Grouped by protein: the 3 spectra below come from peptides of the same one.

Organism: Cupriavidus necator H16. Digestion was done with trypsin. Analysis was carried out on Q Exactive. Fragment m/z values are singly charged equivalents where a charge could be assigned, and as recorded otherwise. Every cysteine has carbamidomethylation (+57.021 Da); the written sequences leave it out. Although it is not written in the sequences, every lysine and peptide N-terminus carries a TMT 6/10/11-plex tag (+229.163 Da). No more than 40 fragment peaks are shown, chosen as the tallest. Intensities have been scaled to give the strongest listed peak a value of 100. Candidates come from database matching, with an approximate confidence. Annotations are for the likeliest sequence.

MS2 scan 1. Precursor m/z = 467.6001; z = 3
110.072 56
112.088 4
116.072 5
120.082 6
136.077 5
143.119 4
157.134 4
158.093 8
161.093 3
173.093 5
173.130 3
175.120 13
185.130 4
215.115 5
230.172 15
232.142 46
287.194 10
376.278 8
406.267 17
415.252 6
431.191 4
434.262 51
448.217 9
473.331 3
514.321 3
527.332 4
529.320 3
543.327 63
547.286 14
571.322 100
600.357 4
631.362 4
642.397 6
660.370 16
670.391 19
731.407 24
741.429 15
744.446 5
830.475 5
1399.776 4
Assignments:
571.322: b3
543.327: a3
110.072: imm. H
434.262: b2
232.142: y2
731.407: y7
670.391: b4
406.267: a2
660.370: y6
230.172: tag ion
741.429: b5
547.286: y5
175.120: y1
287.194: b1
448.217: y4
158.093: y1-NH3
642.397: a4
120.082: imm. F
215.115: y2-NH3
830.475: y8
185.130: internal AL
431.191: y4-NH3
112.088: imm. R-NH3
157.134: internal AL-CO
Assignment: GFHVALVTDGR
Estimated confidence: 99%
Next best: none found

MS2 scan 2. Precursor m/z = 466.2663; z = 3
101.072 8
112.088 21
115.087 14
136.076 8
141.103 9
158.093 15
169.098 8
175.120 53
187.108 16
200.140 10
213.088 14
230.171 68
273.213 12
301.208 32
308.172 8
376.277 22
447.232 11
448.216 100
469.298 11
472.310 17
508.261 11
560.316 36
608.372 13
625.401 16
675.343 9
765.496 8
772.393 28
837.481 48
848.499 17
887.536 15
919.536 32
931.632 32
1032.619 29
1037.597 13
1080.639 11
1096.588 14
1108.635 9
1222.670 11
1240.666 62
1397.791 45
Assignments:
230.171: tag ion
175.120: y1
837.481: b6
560.316: y5
301.208: b1
772.393: y7
112.088: imm. R-NH3
625.401: b4
158.093: y1-NH3
1096.588: y10
608.372: b4-NH3
1037.597: b8
273.213: a1
447.232: y4
1222.670: b10
469.298: b3
1080.639: a9
675.343: y6
1108.635: b9
Assignment: APARPDLSANR
Estimated confidence: 99%
Next best: none found

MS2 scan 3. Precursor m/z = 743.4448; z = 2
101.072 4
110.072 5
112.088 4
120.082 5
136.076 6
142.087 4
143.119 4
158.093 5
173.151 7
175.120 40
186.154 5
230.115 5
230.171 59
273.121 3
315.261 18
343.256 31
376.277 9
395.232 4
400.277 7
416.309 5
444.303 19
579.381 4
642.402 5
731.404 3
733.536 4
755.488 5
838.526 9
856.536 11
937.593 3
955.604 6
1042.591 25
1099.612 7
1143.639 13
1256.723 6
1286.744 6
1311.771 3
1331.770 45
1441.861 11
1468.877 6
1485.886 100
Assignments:
1485.886: precursor
230.171: tag ion
175.120: y1
343.256: b1
1042.591: y9
444.303: b2
315.261: a1
1143.639: y10
856.536: b6
838.526: b6-H2O
955.604: b7
416.309: a2
158.093: y1-NH3
642.402: b4
755.488: b5
112.088: imm. R-NH3
101.072: imm. Q
731.404: y6
937.593: b7-H2O
273.121: y2-NH3
1311.771: b10
Assignment: LTPTLTVLQDR
Estimated confidence: 99%
Next best: none found

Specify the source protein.
Phosphogluconate dehydratase (edd2, Q0JY25).

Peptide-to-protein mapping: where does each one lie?
LTPTLTVLQDR (492-502), GFHVALVTDGR (503-513), APARPDLSANR (568-578).

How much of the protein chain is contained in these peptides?
Residue count: 33 covered of 618 total (5%).